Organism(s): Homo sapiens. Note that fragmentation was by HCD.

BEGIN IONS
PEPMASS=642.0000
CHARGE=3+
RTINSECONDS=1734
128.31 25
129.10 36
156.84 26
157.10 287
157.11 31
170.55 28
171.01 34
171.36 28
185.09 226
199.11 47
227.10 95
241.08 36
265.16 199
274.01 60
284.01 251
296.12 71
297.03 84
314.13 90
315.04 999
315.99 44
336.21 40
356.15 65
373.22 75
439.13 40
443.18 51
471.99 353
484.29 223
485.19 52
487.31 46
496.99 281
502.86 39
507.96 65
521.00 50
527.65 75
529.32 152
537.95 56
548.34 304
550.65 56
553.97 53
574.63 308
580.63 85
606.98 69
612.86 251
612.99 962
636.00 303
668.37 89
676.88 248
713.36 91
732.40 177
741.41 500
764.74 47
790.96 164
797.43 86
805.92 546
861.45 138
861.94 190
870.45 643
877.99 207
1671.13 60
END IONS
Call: SPEEEQEKPILDRPTR
Probability: 99%
Mods: none | Elemental formula: C81H134N24O30 | Precursor error: +4.4 ppm | Share of listed intensity explained: 61% | Bonds covered: 10 of 15 | Species: Homo sapiens | Order not fixed by the main ion series: P9-D12, P14-R16
Peak annotations:
mz,ion
157.10,a2
157.11,y1-H2O
185.09,b2
199.11,internal-PT
227.10,internal-PE
265.16,y4^2
296.12,b3-H2O
314.13,b3
356.15,internal-PEE
373.22,y3
443.18,b4
484.29,y8^2
485.19,internal-PEEE
529.32,y4
548.34,y9^2
580.63,y14^3
612.86,y10^2
612.99,y15^3
636.00,p-H2O^3
668.37,y11-NH3^2
676.88,y11^2
732.40,y12-H2O^2
741.41,y12^2
805.92,y13^2
861.45,y14-H2O^2
861.94,y14-NH3^2
870.45,y14^2